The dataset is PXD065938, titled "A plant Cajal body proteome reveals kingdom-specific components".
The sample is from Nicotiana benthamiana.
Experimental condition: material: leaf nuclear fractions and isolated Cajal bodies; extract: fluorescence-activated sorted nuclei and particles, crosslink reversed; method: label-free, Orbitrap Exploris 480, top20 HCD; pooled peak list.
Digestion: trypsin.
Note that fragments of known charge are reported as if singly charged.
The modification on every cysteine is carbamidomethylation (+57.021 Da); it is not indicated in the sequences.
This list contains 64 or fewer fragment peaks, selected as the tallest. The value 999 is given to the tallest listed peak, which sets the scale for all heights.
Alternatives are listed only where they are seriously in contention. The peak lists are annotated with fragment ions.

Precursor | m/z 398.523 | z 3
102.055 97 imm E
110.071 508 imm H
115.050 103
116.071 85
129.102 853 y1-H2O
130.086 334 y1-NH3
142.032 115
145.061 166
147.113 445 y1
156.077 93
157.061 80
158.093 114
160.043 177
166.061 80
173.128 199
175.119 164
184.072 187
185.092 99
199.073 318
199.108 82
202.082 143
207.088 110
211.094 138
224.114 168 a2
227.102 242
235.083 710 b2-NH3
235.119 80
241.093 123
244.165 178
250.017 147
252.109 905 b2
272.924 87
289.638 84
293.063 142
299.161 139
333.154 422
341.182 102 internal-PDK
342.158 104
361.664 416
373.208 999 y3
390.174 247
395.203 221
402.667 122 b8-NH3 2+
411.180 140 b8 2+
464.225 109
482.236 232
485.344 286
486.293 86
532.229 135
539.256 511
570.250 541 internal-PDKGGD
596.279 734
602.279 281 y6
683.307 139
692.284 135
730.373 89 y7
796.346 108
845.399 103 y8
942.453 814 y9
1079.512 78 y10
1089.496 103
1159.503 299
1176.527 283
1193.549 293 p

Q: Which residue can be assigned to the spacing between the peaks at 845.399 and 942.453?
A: The peaks are 97.054 apart, matching proline (P) with residue mass 97.053.

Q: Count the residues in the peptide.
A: It has 11 residues.

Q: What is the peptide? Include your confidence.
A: NHPDKGGDPEK - 0.99